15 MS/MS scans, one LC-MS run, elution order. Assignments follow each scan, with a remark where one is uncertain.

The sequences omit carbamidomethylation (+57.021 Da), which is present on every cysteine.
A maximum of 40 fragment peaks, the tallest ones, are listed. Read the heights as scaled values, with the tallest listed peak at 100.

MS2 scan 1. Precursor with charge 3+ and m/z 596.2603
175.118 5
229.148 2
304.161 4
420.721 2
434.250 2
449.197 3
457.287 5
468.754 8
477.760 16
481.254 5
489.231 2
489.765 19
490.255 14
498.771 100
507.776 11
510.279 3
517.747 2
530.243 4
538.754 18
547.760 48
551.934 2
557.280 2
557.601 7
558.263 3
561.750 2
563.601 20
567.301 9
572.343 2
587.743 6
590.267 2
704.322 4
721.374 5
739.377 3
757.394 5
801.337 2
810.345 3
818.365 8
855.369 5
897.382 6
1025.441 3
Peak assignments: [(175.118, "y1 +R"), (304.161, "y2 +E"), (510.279, "b6"), (567.301, "b7 +G"), (721.374, "b9 +PG"), (810.345, "y8-98"), (897.382, "y9-98"), (449.197, "y9-98(2+)"), (1025.441, "y11-98"), (561.750, "y12-98(2+)"), (563.601, "precursor-98(3+)")]
Putative peptide: RGPGAAGPGASGS(ph)GHGEER
Confidence: weak
Alternative assignments: RGPGAAGPGAS(ph)GSGHGEER - very weak
Too few site-determining ions to place the modification firmly.

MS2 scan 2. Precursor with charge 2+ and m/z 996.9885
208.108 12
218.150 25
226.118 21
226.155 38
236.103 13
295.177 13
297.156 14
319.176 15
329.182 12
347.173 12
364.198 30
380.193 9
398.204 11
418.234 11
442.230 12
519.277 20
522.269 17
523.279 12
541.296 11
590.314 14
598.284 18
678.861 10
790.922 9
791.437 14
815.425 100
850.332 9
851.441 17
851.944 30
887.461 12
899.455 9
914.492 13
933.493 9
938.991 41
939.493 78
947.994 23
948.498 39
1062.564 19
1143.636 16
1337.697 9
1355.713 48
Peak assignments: [(218.150, "y2 +AK"), (418.234, "y4 +AE"), (519.277, "y5 +T"), (590.314, "y6 +A"), (815.425, "y8 +PQ"), (914.492, "y9 +V"), (1143.636, "y11 +TK"), (1355.713, "y13 +PD"), (850.332, "b8"), (329.182, "y3-18"), (1337.697, "y13-18"), (947.994, "precursor-98(2+)"), (297.156, "internal PQA"), (398.204, "internal PQAT"), (442.230, "internal KPDT"), (541.296, "internal PDTKV"), (598.284, "internal PQATAE"), (948.498, "precursor-98(2+) isotope")]
Putative peptide: SASS(ph)PKPDTKVPQATAEAK
Confidence: weak
Alternative assignments: S(ph)ASSPKPDTKVPQATAEAK - very weak; SAS(ph)SPKPDTKVPQATAEAK - very weak
Too few site-determining ions to place the modification firmly.

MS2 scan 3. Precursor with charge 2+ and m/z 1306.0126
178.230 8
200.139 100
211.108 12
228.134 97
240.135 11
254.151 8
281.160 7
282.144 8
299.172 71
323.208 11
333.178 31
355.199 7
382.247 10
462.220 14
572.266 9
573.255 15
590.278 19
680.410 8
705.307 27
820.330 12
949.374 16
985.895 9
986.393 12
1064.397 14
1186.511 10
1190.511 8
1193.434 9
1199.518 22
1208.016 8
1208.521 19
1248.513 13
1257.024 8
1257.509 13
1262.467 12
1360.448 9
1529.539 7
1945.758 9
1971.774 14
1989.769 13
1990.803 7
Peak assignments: [(333.178, "y3 +GEK"), (462.220, "y4 +E"), (590.278, "y5 +Q"), (705.307, "y6 +D"), (820.330, "y7 +D"), (949.374, "y8 +E"), (1064.397, "y9 +D"), (1193.434, "y10 +E"), (1360.448, "y11 +S(ph)"), (228.134, "b2 +NL"), (299.172, "b3 +A"), (680.410, "b7"), (572.266, "y5-18"), (573.255, "y5-17"), (1262.467, "y11-98"), (211.108, "b2-17"), (281.160, "b3-18"), (282.144, "b3-17"), (200.139, "a2"), (1257.024, "precursor-98(2+)"), (254.151, "internal PGV"), (355.199, "internal PGVT"), (382.247, "internal KPGV")]
Putative peptide: NLAKPGVTS(ph)TSDS(ph)EDEDDQEGEK
Confidence: very weak
Alternative assignments: NLAKPGVTSTS(ph)DS(ph)EDEDDQEGEK - very weak; NLAKPGVT(ph)STSDS(ph)EDEDDQEGEK - very weak; NLAKPGVTST(ph)SDS(ph)EDEDDQEGEK - very weak
Too few site-determining ions to place the modification firmly.

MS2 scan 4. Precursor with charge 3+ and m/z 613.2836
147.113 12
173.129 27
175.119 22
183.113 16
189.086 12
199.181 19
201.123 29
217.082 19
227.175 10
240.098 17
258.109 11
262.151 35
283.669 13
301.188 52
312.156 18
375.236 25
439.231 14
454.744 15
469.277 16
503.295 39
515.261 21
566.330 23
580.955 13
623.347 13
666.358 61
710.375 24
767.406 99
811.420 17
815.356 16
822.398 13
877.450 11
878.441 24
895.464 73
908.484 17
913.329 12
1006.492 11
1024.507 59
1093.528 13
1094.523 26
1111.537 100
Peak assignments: [(147.113, "y1 +K"), (301.188, "y3 +PG"), (469.277, "y5 +PA"), (566.330, "y6 +P"), (283.669, "y6(2+)"), (623.347, "y7 +G"), (710.375, "y8 +S"), (908.484, "y10 +PT"), (454.744, "y10(2+)"), (258.109, "b2 +QE"), (240.098, "b2-18"), (913.329, "b7-17")]
Putative peptide: QES(ph)FTKEPTSGPPAPGK
Confidence: weak
Alternative assignments: QESFT(ph)KEPTSGPPAPGK - weak
Too few site-determining ions to place the modification firmly.
Apparently also in the isolation window: ISEQTYQLSR (2+, m/z 612.82): y1 175.119, b2 201.123, y2 262.151, y3 375.236, y4 503.295, y5 666.358, y6 767.406, y7 895.464, y8 1024.507, y9 1111.537

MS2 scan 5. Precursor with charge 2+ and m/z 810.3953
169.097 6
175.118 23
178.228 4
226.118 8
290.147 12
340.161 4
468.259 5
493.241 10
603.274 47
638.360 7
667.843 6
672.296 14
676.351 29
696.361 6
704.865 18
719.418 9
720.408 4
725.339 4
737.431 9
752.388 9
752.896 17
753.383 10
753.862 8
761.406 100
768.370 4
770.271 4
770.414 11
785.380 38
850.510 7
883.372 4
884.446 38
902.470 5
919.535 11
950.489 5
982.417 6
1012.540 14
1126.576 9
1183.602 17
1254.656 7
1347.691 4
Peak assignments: [(175.118, "y1 +R"), (290.147, "y2 +D"), (603.274, "y5 +PSE"), (770.271, "y6 +S(ph)"), (982.417, "y8 +VI"), (725.339, "y13(2+)"), (753.862, "y14(2+) +G"), (638.360, "b7"), (737.431, "b8 +V"), (850.510, "b9 +I"), (672.296, "y6-98"), (785.380, "y7-98"), (884.446, "y8-98"), (1012.540, "y9-98"), (1126.576, "y10-98"), (1254.656, "y12-98"), (676.351, "y13-98(2+)"), (704.865, "y14-98(2+)"), (493.241, "b6-17"), (719.418, "b8-18"), (720.408, "b8-17"), (919.535, "b10-98"), (1183.602, "b12-18"), (1347.691, "b14-98"), (761.406, "precursor-98(2+)"), (169.097, "internal PA"), (226.118, "internal GPA"), (340.161, "internal PAGN"), (468.259, "internal PAGNK")]
Putative peptide: LGPAGNKVIS(ph)PSEDR
Confidence: very strong
Alternative assignments: none
Mods: phosphorylation on S10 | Formula: C65H111N20O26P | Intensity explained: 85%

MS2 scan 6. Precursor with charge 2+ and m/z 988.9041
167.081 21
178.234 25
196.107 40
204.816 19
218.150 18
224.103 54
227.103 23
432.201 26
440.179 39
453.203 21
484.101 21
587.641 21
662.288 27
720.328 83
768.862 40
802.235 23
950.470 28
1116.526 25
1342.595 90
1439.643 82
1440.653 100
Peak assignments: [(432.201, "y3 +CPR"), (662.288, "y5 +TE"), (1342.595, "y11"), (1439.643, "y12 +P"), (720.328, "y12(2+)"), (768.862, "y13(2+) +P"), (440.179, "b5-98"), (227.103, "internal PE"), (1440.653, "y12 isotope")]
Putative peptide: SEGS(ph)PPPEEPEVTECPR
Confidence: weak
Alternative assignments: S(ph)EGSPPPEEPEVTECPR - weak
Too few site-determining ions to place the modification firmly.

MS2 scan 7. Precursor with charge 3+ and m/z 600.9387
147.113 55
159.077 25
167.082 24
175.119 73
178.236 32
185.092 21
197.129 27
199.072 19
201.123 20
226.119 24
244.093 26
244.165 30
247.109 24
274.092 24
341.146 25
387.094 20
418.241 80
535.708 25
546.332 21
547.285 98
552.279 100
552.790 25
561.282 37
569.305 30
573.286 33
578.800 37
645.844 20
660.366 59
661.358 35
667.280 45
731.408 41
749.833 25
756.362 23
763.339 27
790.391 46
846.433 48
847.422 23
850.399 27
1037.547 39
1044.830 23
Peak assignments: [(175.119, "y1 +R"), (418.241, "y4 +TAA"), (547.285, "y5 +E"), (660.366, "y6 +L"), (731.408, "y7 +A"), (846.433, "y8 +D"), (667.280, "b5"), (535.708, "b8(2+) +CQD"), (569.305, "b5-98")]
Putative peptide: TRS(ph)LECQDALETAAR
Confidence: moderate
Alternative assignments: T(ph)RSLECQDALETAAR - very weak
Too few site-determining ions to place the modification firmly.

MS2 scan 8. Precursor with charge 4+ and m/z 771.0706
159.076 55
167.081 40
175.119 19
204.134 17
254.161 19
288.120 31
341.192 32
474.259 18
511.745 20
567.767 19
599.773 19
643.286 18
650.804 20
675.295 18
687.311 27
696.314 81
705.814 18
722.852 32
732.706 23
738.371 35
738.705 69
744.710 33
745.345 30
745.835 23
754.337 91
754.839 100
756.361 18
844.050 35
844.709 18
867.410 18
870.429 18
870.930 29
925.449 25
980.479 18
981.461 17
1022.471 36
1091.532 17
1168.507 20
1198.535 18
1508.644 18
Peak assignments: [(204.134, "y2 +GK"), (341.192, "y3 +H"), (1168.507, "y20(2+)"), (844.050, "y22(3+) +PP"), (159.076, "b2 +TG"), (288.120, "b3 +E"), (1198.535, "y11-98"), (599.773, "y11-98(2+)"), (705.814, "y13-98(2+)"), (754.337, "y14-98(2+)"), (754.839, "y14-98(2+) isotope")]
Putative peptide: TGEPS(ph)PPHDVLHEPPDTVS(ph)DDDKDHGK
Confidence: weak
Alternative assignments: TGEPS(ph)PPHDVLHEPPDT(ph)VSDDDKDHGK - very weak
Too few site-determining ions to place the modification firmly.

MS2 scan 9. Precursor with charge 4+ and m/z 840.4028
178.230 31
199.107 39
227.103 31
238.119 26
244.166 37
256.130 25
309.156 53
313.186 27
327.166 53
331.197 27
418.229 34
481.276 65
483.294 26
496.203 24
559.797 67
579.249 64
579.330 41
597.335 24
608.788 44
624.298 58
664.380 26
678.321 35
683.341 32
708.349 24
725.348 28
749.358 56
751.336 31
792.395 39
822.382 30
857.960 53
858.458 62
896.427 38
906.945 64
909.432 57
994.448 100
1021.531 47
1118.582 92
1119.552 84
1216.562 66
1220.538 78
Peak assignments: [(244.166, "y2 +PK"), (579.249, "y5 +PAS(ph)"), (751.336, "y7 +TA"), (822.382, "y8 +A"), (1216.562, "y12"), (608.788, "y12(2+)"), (906.945, "y18(2+)"), (496.203, "b5"), (725.348, "b7 +TK"), (994.448, "b10 +GPD"), (1220.538, "b12 +PE"), (313.186, "y3-98"), (481.276, "y5-98"), (1021.531, "y11-98"), (1118.582, "y12-98"), (559.797, "y12-98(2+)"), (857.960, "y18-98(2+)"), (199.107, "internal PT"), (227.103, "internal PE"), (238.119, "internal APS-18"), (256.130, "internal APS"), (309.156, "internal NPP"), (327.166, "internal PTQ"), (483.294, "internal PGTVK"), (597.335, "internal PGTVKN"), (858.458, "y18-98(2+) isotope")]
Putative peptide: (pyro)-QEAPSTKGPDPEPTQPGTVKNPPEAATAPAS(ph)PK
Confidence: strong
Alternative assignments: none
Mods: cyclisation to pyroglutamate on the N-terminus and phosphorylation on S31 | Formula: C142H225N38O54P | Intensity explained: 68%

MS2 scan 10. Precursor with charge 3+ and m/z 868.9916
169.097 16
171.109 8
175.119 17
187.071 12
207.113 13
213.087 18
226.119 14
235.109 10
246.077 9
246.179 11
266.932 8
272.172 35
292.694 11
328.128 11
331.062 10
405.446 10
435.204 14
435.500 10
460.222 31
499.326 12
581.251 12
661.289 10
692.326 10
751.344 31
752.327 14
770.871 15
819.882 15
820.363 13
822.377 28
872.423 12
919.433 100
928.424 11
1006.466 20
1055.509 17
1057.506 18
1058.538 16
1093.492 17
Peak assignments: [(435.204, "y4"), (751.344, "y7 +TNT"), (822.377, "y8 +A"), (919.433, "y9 +P"), (460.222, "y9(2+)"), (1006.466, "y10 +S"), (1093.492, "y11 +S"), (213.087, "b2-18"), (169.097, "internal PA"), (187.071, "internal EG"), (207.113, "internal FS-28"), (235.109, "internal FS")]
Putative peptide: ETCS(ph)PVS(ph)EGEEFSSPATNTCGAK
Confidence: weak
Alternative assignments: ET(ph)CS(ph)PVSEGEEFSSPATNTCGAK - very weak; ET(ph)CSPVS(ph)EGEEFSSPATNTCGAK - very weak
Too few site-determining ions to place the modification firmly.

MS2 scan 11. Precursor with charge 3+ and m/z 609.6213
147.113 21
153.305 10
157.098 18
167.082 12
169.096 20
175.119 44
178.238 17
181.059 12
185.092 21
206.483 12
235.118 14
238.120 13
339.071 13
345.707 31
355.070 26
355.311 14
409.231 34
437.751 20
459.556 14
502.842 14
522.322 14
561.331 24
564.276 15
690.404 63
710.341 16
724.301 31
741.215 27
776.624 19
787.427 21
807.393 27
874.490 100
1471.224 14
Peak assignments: [(175.119, "y1 +R"), (409.231, "y3 +PH"), (522.322, "y4 +L"), (690.404, "y6 +PA"), (345.707, "y6(2+)"), (874.490, "y8 +PS"), (437.751, "y8(2+)"), (741.215, "b6"), (157.098, "internal PS-28"), (167.082, "internal PS-18"), (169.096, "internal PA"), (185.092, "internal PS"), (235.118, "internal PH")]
Putative peptide: QS(ph)SQDDVLPSPALPHR
Confidence: weak
Alternative assignments: QSS(ph)QDDVLPSPALPHR - weak
Too few site-determining ions to place the modification firmly.

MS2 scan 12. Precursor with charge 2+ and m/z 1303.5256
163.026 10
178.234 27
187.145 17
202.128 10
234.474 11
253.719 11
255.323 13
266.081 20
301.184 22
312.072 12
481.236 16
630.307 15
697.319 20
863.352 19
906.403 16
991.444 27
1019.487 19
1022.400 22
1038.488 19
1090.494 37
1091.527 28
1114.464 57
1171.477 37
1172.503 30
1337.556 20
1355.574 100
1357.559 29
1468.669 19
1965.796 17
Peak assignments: [(266.081, "y2 +SC"), (863.352, "y7"), (1114.464, "y10 +PPG"), (1171.477, "y11 +G"), (1355.574, "y13 +PS"), (1468.669, "y14 +L"), (1337.556, "b13-98"), (187.145, "a2")]
Putative peptide: TLSQS(ph)SES(ph)GTLPSGPPGHTMEVSC
Confidence: very weak
Alternative assignments: TLSQSS(ph)ES(ph)GTLPSGPPGHTMEVSC - very weak; TLS(ph)QSSES(ph)GTLPSGPPGHTMEVSC - very weak; TLSQS(ph)S(ph)ESGTLPSGPPGHTMEVSC - very weak
Too few site-determining ions to place the modification firmly.

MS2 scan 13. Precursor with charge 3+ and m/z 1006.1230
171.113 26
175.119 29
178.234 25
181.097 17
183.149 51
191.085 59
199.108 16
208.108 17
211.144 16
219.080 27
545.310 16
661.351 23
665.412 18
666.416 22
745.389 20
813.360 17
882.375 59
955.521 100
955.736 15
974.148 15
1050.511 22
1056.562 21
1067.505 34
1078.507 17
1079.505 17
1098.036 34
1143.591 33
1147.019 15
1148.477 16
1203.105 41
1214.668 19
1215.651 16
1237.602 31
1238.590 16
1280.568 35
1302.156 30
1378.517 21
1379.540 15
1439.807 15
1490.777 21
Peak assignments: [(175.119, "y1 +R"), (545.310, "y4 +QIE"), (745.389, "y6 +AE"), (955.521, "y8 +PI"), (1056.562, "y9 +T"), (1143.591, "y10 +S"), (219.080, "b2 +M(ox)A"), (1147.019, "y21-17(2+)"), (191.085, "a2")]
Putative peptide: M(ox)APT(ph)PIPTRS(ph)PSDSSTASTPIAEQIER
Confidence: very weak
Alternative assignments: M(ox)APT(ph)PIPTRSPSDSS(ph)TASTPIAEQIER - very weak; M(ox)APTPIPTRS(ph)PSDSS(ph)TASTPIAEQIER - very weak; M(ox)APT(ph)PIPTRSPSDS(ph)STASTPIAEQIER - very weak
Too few site-determining ions to place the modification firmly.

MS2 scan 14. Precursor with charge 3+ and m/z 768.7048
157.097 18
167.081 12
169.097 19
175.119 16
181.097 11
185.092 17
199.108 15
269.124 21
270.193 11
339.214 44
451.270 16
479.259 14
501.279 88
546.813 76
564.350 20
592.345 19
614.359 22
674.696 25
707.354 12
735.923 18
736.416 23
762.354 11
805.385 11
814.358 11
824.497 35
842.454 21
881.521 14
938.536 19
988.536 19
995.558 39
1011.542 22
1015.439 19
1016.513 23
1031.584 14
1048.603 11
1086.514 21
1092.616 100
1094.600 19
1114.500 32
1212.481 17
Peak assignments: [(175.119, "y1 +R"), (501.279, "y5"), (614.359, "y6 +L"), (824.497, "y8 +PL"), (881.521, "y9 +G"), (938.536, "y10 +G"), (995.558, "y11 +G"), (1092.616, "y12 +P"), (546.813, "y12(2+)"), (270.193, "b2 +RL"), (1212.481, "b12"), (339.214, "b3-98"), (814.358, "b8-98"), (1015.439, "b11-98"), (1114.500, "b12-98"), (1016.513, "b23-98(2+)"), (157.097, "internal GV"), (181.097, "internal PT-18"), (199.108, "internal PT"), (269.124, "internal PGGG"), (479.259, "internal PGGGPL")]
Putative peptide: RLS(ph)PPGGS(ph)GSGVPGGGPLLPTAGR
Confidence: moderate
Alternative assignments: RLS(ph)PPGGSGS(ph)GVPGGGPLLPTAGR - very weak
Too few site-determining ions to place the modification firmly.

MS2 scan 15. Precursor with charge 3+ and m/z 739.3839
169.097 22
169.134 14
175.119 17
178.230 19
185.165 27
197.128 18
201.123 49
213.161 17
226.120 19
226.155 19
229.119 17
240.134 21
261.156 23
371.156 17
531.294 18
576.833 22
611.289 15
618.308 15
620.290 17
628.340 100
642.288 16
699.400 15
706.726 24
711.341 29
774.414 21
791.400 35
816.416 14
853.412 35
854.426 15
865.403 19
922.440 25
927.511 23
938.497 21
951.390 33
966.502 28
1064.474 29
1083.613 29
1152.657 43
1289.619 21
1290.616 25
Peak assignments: [(261.156, "y2 +NK"), (699.400, "y6"), (927.511, "y8 +DL"), (1152.657, "y10 +PK"), (576.833, "y10(2+)"), (951.390, "b9"), (1064.474, "b10 +I"), (1289.619, "b12 +PK"), (865.403, "b16(2+)"), (611.289, "b7-98"), (853.412, "b9-98"), (966.502, "b10-98"), (816.416, "b16-98(2+)"), (706.726, "precursor-98(3+)"), (1290.616, "b12 isotope")]
Putative peptide: RGSS(ph)PGSLEIPKDLPDILNK
Confidence: weak
Alternative assignments: RGSSPGS(ph)LEIPKDLPDILNK - very weak; RGS(ph)SPGSLEIPKDLPDILNK - very weak
Too few site-determining ions to place the modification firmly.

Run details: Species: Mus musculus. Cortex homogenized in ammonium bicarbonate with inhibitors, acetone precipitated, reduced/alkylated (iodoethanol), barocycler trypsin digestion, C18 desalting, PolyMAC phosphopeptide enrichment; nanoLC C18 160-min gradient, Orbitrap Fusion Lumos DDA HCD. Recorded for this sample: strain: C57; material: sensorimotor cortex homogenate; treatment: monomeric alpha-synuclein (control); time: 3 months post-injection; extract: phosphopeptide enrichment (PolyMAC). The enzyme used for digestion was trypsin. Instrument = Orbitrap Fusion Lumos; fragmentation = HCD.